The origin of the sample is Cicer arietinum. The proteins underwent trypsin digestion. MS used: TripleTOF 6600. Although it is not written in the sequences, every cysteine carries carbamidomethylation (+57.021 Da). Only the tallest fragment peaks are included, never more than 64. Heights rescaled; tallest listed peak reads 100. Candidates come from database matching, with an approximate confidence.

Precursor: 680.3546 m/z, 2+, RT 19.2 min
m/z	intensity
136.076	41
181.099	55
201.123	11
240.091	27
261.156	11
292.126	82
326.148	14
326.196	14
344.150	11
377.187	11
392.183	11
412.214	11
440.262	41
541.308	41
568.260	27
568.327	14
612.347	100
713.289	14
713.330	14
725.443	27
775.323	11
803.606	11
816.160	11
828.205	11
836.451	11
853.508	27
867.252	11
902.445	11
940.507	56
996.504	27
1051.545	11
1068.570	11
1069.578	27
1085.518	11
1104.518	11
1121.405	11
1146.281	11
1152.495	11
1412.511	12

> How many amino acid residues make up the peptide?
Number of residues: 12.

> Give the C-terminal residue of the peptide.
Residue: arginine (R).

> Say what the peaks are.
y4 = 440.262, y5 = 541.308, y6 = 612.347, y7 = 725.443, y9 = 940.507, y10 = 1068.570, b2 = 292.126, y8-NH3 = 836.451, y10-NH3 = 1051.545, b8-H2O = 902.445, Imm-Y = 136.076

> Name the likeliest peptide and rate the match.
YQQSQIATPPAR
Estimated probability: 0.90
Not ruled out: YQQSQLATPPAR (0.10)

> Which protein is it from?
non-specific serine/threonine protein kinase (LOC101489457, A0A1S2XBM7), residues 295 to 306; number of other genes with the same peptide: 1.